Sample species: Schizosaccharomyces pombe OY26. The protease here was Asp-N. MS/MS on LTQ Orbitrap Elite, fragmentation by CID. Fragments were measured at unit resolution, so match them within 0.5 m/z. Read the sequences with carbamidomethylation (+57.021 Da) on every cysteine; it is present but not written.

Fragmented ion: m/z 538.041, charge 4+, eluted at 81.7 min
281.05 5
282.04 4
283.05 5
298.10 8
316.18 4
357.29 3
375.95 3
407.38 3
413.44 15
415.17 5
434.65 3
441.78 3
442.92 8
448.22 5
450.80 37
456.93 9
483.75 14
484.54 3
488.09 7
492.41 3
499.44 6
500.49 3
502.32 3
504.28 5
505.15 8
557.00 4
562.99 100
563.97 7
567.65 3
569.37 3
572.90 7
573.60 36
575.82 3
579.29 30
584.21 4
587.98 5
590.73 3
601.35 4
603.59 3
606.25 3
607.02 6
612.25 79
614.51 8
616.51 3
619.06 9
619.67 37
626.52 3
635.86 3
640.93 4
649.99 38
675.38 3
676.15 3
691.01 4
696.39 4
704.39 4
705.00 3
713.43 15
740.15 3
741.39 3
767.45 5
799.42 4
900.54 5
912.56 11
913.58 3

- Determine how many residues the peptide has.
  Length: 21 residues.

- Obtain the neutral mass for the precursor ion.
  Taking the proton mass 1.00728 off the m/z and then multiplying by 4 gives 2148.135 Da.

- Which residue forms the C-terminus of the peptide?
  Methionine, written M.

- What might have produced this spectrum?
  DSLVQKAGIISAAKAGDARFM
Chance of being right: 99%
Also possible: none in contention

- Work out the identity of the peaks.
  562.99 [y11^2] | 612.25 [y18^3] | 649.99 [y19^3] | 619.67 [y12^2] | 579.29 [y17^3] | 413.44 [y12^3] | 483.75 [y9^2] | 912.56 [b9] | 456.93 [b9^2] | 415.17 [b4] | 767.45 [y7] | 696.39 [y6] | 799.42 [b8] | 316.18 [b3] | 913.58 [b9 iso1]

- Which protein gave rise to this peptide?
  Elongation factor 2 (eft201, O14460), residues 37 to 57.